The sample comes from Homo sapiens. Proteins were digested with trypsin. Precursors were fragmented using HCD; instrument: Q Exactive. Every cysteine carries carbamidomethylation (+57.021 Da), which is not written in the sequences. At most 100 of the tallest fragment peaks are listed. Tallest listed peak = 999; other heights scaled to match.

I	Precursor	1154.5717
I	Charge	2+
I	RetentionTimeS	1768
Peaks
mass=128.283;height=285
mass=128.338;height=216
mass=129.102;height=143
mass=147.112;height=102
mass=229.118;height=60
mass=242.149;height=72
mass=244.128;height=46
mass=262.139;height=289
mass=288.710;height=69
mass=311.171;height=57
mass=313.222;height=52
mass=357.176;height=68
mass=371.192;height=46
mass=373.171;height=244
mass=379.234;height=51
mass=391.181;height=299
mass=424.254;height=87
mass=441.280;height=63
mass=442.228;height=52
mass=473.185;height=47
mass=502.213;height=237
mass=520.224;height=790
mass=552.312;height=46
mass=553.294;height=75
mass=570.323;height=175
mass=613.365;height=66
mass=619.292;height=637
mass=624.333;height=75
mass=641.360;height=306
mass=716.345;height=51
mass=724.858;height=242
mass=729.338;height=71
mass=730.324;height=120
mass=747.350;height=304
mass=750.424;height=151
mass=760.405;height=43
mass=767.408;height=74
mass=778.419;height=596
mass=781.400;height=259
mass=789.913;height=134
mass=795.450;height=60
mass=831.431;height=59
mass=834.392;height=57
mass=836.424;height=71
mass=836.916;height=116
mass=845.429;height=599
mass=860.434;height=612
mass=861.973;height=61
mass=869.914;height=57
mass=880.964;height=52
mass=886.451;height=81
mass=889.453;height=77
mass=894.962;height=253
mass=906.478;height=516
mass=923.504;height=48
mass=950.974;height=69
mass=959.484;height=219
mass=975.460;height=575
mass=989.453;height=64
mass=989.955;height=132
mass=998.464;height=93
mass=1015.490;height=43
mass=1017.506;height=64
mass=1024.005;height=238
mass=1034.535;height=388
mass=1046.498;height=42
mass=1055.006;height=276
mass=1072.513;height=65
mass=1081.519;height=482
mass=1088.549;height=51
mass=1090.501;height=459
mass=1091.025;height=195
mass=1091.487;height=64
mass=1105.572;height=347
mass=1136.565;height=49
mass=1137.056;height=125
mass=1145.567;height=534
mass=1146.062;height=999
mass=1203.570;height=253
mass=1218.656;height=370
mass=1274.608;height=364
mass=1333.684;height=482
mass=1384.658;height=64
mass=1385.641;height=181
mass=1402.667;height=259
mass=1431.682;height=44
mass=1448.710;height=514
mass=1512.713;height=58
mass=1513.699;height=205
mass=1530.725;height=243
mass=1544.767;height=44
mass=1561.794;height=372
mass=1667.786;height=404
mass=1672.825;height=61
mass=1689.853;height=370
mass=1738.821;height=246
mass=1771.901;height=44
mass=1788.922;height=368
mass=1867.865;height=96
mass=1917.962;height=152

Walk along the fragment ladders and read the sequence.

The neutral mass calculated from the precursor m/z 1154.5717 and charge 2+ is 2307.129 Da.

y series, read from the C-terminus, starting from water plus a proton (19.018):
y1 147.112: +128.094 = K
y2 262.139: +115.027 = D
y3 391.181: +129.042 = E
y4 520.224: +129.043 = E
y5 619.292: +99.068 = V
y6 747.350: +128.058 = Q
y7 860.434: +113.084 = L/I
y8 975.460: +115.026 = D
y10 1203.570: +228.110 = a gap that fits D + L/I, or E + V, or M + P (order open)
y11 1274.608: +71.038 = A
y12 1402.667: +128.059 = Q
y13 1530.725: +128.058 = Q
y14 1667.786: +137.061 = H
y15 1738.821: +71.035 = A
y16 1867.865: +129.044 = E
Gap between the last y ion and the whole peptide (MH+): 440.27 = an open gap

b fragments, read from the N-terminus, starting with one proton (1.007):
b ion 313.222: +312.215 = a gap consistent with R + R
b ion 441.280: +128.058 = Q
b ion 570.323: +129.043 = E
b ion 641.360: +71.037 = A
b ion 778.419: +137.059 = H
b ion 906.478: +128.059 = Q
b ion 1034.535: +128.057 = Q
b ion 1105.572: +71.037 = A
b ion 1218.656: +113.084 = L/I
b ion 1333.684: +115.028 = D
b ion 1448.710: +115.026 = D
b ion 1561.794: +113.084 = L/I
b ion 1689.853: +128.059 = Q
b ion 1788.922: +99.069 = V
b ion 1917.962: +129.040 = E
From: last b ion; to: whole peptide (MH+ - H2O); difference: 372.16 = a gap consistent with W + W

Result: <gap 312.215>QEAHQQALDDLQVEEDK, incomplete where a mass is shown. Leu and Ile weigh the same, so both are written L.

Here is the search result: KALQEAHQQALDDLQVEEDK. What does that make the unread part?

Gap 312.215 -> KAL (312.216)
The whole peptide comes to 2307.134 Da, against 2307.129 measured.

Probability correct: 0.99
Peaks accounted for: y1-H2O 129.102, y1 147.112, int(LD) 229.118, int(LQ) 242.149, y2-H2O 244.128, y2 262.139, b3 313.222, int(DLQ) 357.176, int(LQE) 371.192, y3-H2O 373.171, y3 391.181, b4-NH3 424.254, b4 441.280, int(ALQE) 442.228, int(VEED) 473.185, y4-H2O 502.213, y4 520.224, b5-H2O 552.312, b10²⁺ 553.294, b5 570.323, a6 613.365, y5 619.292, b6-NH3 624.333, b6 641.360, b13-NH3²⁺ 716.345, b13²⁺ 724.858, y6-H2O 729.338, y6-NH3 730.324, y6 747.350, a7 750.424, b7-H2O 760.405, b7 778.419, b14²⁺ 781.400, y14²⁺ 834.392, b15-H2O²⁺ 836.424, b15-NH3²⁺ 836.916, b15²⁺ 845.429, y7 860.434, y15²⁺ 869.914, b16-NH3²⁺ 886.451, b8-NH3 889.453, b16²⁺ 894.962, b8 906.478, b17-NH3²⁺ 950.974, b17²⁺ 959.484, y8 975.460, y17-H2O²⁺ 989.453, y17-NH3²⁺ 989.955, y17²⁺ 998.464, b18-NH3²⁺ 1015.490, b9-NH3 1017.506, b18²⁺ 1024.005, b9 1034.535, y18-NH3²⁺ 1046.498, y18²⁺ 1055.006, b19-H2O²⁺ 1072.513, b19²⁺ 1081.519, b10-NH3 1088.549, b10 1105.572, precursor-H2O²⁺ 1145.567, precursor-NH3²⁺ 1146.062, y10 1203.570, b11 1218.656, y11 1274.608, b12 1333.684, y12-H2O 1384.658, y12-NH3 1385.641, y12 1402.667, b13-NH3 1431.682, b13 1448.710, y13-H2O 1512.713, y13-NH3 1513.699, y13 1530.725, b14-NH3 1544.767, b14 1561.794, y14 1667.786, b15-NH3 1672.825, b15 1689.853, y15 1738.821, b16-NH3 1771.901, b16 1788.922, y16 1867.865, b17 1917.962